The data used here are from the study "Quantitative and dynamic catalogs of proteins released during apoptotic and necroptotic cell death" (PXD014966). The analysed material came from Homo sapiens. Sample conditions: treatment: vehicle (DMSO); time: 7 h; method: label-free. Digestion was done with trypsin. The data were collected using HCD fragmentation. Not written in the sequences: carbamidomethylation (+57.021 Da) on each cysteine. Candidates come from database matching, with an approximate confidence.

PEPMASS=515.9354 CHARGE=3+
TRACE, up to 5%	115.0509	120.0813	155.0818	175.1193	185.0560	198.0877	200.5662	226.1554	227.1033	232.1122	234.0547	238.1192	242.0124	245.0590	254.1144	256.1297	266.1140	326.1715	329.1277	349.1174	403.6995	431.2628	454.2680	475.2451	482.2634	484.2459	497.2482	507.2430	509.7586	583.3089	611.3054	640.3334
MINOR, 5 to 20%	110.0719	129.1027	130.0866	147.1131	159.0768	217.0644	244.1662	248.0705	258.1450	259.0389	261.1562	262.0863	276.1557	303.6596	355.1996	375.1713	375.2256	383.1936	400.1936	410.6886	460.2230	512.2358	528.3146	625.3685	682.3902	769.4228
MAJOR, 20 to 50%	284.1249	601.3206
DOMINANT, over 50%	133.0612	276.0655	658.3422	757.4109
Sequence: RENPHDAVVFHPK (90%)
Share of listed intensity explained: 15%; Bond coverage: 8 of 12; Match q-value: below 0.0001; Residues the ladder does not order: R1-N3, H5-D6, F10-H11
Annotated peaks: 110.0719 = imm(H); 129.1027 = y1-H2O; 147.1131 = y1; 375.1713 = b6²⁺; 244.1662 = y2; 410.6886 = b7²⁺; 460.2230 = b8²⁺; 400.1936 = b3; 130.0866 = y1-NH3; 120.0813 = imm(F); 509.7586 = b9²⁺; 497.2482 = b4; 226.1554 = y2-H2O
Probable second peptide in the scan: DCVGPEVEK, 2+, precursor 516.74. Ions: 276.0655 = b2; 276.1557 = y2; 375.2256 = y3; 601.3206 = y5; 658.3422 = y6; 757.4109 = y7